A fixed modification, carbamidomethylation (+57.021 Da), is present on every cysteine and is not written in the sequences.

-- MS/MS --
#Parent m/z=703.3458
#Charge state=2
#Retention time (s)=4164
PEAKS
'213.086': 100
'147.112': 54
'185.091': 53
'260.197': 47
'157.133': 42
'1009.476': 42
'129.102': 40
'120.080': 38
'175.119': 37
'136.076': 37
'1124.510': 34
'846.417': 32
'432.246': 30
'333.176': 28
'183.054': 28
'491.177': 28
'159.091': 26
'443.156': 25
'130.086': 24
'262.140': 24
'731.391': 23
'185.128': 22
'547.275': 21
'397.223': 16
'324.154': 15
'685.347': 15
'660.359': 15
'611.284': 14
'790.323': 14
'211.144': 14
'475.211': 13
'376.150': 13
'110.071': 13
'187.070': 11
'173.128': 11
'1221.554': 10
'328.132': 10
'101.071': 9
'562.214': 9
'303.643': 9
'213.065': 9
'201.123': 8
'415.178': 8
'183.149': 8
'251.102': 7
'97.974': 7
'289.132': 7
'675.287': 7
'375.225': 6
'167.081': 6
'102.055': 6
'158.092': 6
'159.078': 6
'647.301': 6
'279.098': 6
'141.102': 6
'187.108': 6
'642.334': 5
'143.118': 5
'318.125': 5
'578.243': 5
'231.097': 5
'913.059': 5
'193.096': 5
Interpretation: LAPDYDALDVAN(deam)K
Estimated confidence: near certain, 99%
Mods: deamidation on N12; Monoisotopic mass: 1404.6773 Da; Mass error: -0.2 ppm; Cleavages seen: 11 of 12; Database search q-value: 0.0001; Measured neutral mass: 1404.677 Da; Residues the ladder does not order: L1-A2
Annotation:
129.10: y1-H2O
130.09: y1-NH3
136.08: Y immonium
147.11: y1
157.13: a2
185.13: b2
262.14: y2
333.18: y3
376.15: int PDY
415.18: int DALD
432.25: y4
491.18: int PDYD
547.28: y5
562.21: int PDYDA
611.28: y11++
642.33: y6-H2O
647.30: a6
660.36: y6
675.29: b6
731.39: y7
846.42: y8
1009.48: y9
1124.51: y10
1221.55: y11

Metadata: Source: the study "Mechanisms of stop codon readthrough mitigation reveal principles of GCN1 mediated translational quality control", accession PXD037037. The study covers Caenorhabditis elegans and Homo sapiens. Peptides were generated by digestion with trypsin. The spectra come from Q Exactive HF, and fragmentation was by HCD.